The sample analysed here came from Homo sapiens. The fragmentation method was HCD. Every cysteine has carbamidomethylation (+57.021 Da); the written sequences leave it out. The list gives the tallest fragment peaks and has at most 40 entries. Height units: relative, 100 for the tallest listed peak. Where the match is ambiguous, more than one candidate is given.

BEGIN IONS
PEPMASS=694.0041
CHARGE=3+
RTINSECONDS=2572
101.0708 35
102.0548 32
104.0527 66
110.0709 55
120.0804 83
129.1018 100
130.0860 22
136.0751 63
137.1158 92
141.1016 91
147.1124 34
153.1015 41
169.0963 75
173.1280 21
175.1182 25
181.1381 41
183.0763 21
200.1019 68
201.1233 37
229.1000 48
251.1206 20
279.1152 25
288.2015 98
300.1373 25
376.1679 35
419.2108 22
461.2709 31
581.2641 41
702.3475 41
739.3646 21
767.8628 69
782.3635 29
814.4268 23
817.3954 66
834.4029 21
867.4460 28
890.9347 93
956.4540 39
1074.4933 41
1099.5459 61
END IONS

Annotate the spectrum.
y1-18 129.1018, y15^2 890.9347, a2 141.1016, immonium F 120.0804, b2 169.0963, y13^2 767.8628, y14^2 817.3954, immonium M 104.0527, immonium Y 136.0751, immonium H 110.0709, int PM 229.1000, y12^2 702.3475, y16^2 956.4540, int SL 201.1233, int PMF 376.1679, y1 147.1124, immonium E 102.0548, y4 461.2709, y7 867.4460, int MF 279.1152, b3 300.1373, y1-17 130.0860, int SL-28 173.1280, y6 739.3646, int MF-28 251.1206

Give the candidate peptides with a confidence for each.
APMFVMGVNHEKYDNSLK
Conf.: near certain

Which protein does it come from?
Glyceraldehyde-3-phosphate dehydrogenase (GAPDH, P04406), residues 128 to 145.